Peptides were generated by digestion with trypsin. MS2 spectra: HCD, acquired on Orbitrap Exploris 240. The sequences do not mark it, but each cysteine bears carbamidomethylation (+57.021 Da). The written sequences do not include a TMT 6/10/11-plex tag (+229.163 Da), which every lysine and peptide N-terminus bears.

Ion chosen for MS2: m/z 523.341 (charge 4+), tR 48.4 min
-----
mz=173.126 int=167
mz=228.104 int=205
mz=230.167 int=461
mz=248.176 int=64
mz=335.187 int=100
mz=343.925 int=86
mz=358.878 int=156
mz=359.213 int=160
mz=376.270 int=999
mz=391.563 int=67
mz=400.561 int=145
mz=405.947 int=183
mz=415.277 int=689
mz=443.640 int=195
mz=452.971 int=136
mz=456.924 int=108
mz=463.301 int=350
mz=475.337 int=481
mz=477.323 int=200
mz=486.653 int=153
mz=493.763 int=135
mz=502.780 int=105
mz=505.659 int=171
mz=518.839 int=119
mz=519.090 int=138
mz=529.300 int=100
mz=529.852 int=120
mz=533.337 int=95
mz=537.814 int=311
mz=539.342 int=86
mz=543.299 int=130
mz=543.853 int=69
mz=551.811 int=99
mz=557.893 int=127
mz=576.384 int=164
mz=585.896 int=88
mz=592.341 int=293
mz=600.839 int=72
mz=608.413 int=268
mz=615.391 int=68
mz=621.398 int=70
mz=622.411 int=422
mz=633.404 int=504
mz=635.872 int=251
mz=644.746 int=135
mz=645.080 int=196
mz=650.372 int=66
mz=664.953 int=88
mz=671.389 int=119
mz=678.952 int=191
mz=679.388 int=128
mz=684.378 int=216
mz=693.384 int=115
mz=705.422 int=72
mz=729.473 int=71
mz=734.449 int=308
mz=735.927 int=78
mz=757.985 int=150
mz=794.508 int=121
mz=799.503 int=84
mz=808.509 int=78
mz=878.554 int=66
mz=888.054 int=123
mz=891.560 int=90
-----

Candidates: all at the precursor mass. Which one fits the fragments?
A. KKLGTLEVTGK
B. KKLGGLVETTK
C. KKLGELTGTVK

Answer: C
Match counts for b and y ions: 9 for A, 3 for B and 16 for C.

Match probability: 0.99
Fragment matches: intact tag (230.167); y5-NH3++ (359.213); y1 (376.270); b5+++ (415.277); b6+++ (452.971); y2 (475.337); b7+++ (486.653); b8+++ (505.659); parent-H2O++++ (518.839); parent-NH3++++ (519.090); b9+++ (539.342); b4++ (557.893); y3 (576.384); y4-H2O (615.391); b5++ (622.411); y4 (633.404); b6++ (678.952); b7++ (729.473); y5 (734.449); b8++ (757.985); b9-H2O++ (799.503); b9++ (808.509)